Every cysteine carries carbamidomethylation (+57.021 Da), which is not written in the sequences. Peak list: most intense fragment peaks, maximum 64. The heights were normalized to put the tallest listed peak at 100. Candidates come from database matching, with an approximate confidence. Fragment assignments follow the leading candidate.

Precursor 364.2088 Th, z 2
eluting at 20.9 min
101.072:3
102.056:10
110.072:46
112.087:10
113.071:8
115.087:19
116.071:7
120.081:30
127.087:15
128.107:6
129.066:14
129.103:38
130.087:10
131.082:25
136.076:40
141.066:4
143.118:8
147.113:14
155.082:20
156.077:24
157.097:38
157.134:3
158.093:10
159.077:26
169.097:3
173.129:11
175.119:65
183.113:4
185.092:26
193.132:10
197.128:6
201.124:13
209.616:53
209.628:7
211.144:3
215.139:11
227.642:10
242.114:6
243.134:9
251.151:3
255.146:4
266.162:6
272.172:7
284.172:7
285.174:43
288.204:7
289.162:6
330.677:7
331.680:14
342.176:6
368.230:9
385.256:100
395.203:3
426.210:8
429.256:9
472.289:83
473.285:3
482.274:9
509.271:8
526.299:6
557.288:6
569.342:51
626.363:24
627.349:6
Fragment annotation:
175.119 → y1
288.204 → y2
385.256 → y3
472.289 → y4
569.342 → y5
285.174 → y5++
626.363 → y6
159.077 → b2
158.093 → y1-NH3
368.230 → y3-NH3
227.642 → y4-H2O++
141.066 → b2-H2O
131.082 → a2
127.087 → internal GP-CO
155.082 → internal GP
157.097 → internal PS-CO
185.092 → internal PS
211.144 → internal PL
242.114 → internal GPS
112.087 → immonium R-NH3
Best hit: TGPSPLR
How sure: 99%
Molecular formula: C31H54N10O10
Precursor error: +0.8 ppm
Matched intensity: 52%
Residues the ladder does not order: none

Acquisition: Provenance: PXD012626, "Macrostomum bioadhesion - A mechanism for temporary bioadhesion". The sample was prepared from Macrostomum lignano. Conditions of this sample: strain: DV1; material: tail tissue; extract: deglycosylated. The peptides come from proteins digested with trypsin. How were the spectra acquired? On Q Exactive, using HCD.